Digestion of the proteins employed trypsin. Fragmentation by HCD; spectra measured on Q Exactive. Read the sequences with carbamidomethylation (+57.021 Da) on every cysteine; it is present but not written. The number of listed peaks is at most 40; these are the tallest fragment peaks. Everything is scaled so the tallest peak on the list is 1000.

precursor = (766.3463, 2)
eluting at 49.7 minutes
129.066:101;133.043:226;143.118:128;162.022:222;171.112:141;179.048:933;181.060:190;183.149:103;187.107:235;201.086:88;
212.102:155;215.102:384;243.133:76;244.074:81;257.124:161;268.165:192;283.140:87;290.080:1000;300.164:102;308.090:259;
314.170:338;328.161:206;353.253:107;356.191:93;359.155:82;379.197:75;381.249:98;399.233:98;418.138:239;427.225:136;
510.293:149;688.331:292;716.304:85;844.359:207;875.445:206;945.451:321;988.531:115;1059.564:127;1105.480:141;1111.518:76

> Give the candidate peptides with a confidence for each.
AAGGAVCEQPLGLEC 0.99

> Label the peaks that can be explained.
int. AG at 129.07, immonium C(cam) at 133.04, int. AV-CO at 143.12, int. AV at 171.11, y1 at 179.05, int. LE at 243.13, b4 at 257.12, int. PLG at 268.17, y2-H2O at 290.08, a5 at 300.16, y2 at 308.09, b5 at 328.16, int. PLGL at 381.25, a6 at 399.23, int. CEQ at 418.14, b6 at 427.23, int. PLGLE at 510.29, y6 at 688.33, b8 at 716.30, b9 at 844.36, b12 at 1111.52

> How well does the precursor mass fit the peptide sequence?
theoretical_mz=766.3476; error=-1.7 ppm.

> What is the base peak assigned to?
m/z 290.080 is y2-H2O: the last 2 residues (EC), charge 1+ after loss of water.

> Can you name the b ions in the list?
b4, b5, b6, b8, b9 and b12.

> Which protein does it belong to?
Mucin-5B (MUC5B, Q9HC84), residues 2346 to 2360.